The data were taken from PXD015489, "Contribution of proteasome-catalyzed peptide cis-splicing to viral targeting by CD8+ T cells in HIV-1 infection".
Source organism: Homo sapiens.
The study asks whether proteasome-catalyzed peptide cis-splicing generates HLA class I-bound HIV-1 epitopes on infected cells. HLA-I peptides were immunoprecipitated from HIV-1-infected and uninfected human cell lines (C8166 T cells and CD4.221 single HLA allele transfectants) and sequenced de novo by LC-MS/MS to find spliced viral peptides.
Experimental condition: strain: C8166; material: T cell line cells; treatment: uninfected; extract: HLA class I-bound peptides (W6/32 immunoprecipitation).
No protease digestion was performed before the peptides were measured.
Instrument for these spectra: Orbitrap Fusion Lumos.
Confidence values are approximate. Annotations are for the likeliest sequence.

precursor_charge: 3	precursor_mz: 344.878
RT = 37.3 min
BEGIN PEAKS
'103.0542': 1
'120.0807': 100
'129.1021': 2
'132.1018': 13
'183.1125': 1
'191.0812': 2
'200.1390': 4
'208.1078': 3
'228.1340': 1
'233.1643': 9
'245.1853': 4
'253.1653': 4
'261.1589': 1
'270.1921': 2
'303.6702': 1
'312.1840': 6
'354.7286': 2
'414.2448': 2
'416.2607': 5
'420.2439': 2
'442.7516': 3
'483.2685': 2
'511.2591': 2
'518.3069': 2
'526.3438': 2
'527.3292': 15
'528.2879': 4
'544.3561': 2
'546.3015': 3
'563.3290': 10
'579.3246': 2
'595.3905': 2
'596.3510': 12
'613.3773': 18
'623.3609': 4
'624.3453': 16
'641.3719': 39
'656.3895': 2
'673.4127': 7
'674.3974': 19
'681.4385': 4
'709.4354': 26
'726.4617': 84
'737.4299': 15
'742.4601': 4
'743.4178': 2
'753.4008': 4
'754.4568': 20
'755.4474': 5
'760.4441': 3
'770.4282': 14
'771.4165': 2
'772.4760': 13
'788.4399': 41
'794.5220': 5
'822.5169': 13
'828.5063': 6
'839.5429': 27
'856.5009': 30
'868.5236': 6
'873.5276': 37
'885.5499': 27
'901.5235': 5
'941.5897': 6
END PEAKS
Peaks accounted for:
y1 +L: 132.1018
y2 +L: 245.1853
y7: 885.5499
b2 +FL: 261.1589
b4 +RE: 546.3015
b5 +K: 674.3974
b6 +N: 788.4399
b7 +L: 901.5235
y6-H2O: 754.4568
y7-NH3: 868.5236
b4-H2O: 528.2879
b5-H2O: 656.3895
b6-H2O: 770.4282
b6-NH3: 771.4165
b7-NH3^2+: 442.7516
a2: 233.1643
a4: 518.3069
a6: 760.4441
a7: 873.5276
int REK: 414.2448
int LREK: 527.3292
immonium F: 120.0807
Proposed peptide: FLREKNLL
Reliability: near certain, 99%
Intensity explained: 45%
Backbone bonds with an ion: 6 of 7
Precursor neutral mass: 1031.612 Da
Order not fixed by the main ion series: R3-E4